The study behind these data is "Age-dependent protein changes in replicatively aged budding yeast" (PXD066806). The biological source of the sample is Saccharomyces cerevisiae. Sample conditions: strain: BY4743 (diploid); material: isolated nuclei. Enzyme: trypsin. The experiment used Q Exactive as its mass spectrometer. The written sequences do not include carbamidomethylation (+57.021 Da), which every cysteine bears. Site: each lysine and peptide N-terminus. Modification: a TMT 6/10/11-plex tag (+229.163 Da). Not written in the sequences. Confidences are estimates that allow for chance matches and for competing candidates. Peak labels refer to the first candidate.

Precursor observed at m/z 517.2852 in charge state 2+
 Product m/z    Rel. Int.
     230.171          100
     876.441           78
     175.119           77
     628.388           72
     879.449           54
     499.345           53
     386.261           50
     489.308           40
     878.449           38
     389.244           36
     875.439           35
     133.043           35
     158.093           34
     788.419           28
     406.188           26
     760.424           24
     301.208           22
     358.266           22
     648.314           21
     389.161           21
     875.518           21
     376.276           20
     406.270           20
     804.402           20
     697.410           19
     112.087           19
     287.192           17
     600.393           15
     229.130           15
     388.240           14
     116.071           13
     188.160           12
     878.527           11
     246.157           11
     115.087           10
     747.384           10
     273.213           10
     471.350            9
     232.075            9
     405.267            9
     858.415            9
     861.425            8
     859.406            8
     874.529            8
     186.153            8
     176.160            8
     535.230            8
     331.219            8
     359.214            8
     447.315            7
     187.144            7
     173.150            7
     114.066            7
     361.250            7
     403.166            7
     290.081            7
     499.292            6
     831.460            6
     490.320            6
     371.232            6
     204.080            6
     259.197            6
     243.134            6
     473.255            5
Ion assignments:
175.12 y1
246.16 y2
406.19 y3
535.23 y4
648.31 y5
747.38 y6
287.19 b1
386.26 b2
499.35 b3
628.39 b4
788.42 b5
158.09 y1-NH3
229.13 y2-NH3
389.16 y3-NH3
259.20 a1
358.27 a2
471.35 a3
600.39 a4
760.42 a5
403.17 internal-LEC
112.09 imm R-NH3
133.04 imm C(cam)
230.17 cleaved tag
What it could be: {"GVLECAR": "99%"}
PTMs: only the fixed ones | Formula: C40[13C]4H77N12[15N]O13S | Error: -3.0 ppm | Intensity explained: 52% | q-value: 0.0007 | From protein: Acetolactate synthase small subunit, mitochondrial (ILV6, P25605) | Position in protein: 266-272 | Species: Saccharomyces cerevisiae | Neutral mass: 1032.556 Da | Cleavage: one end was not made by the enzyme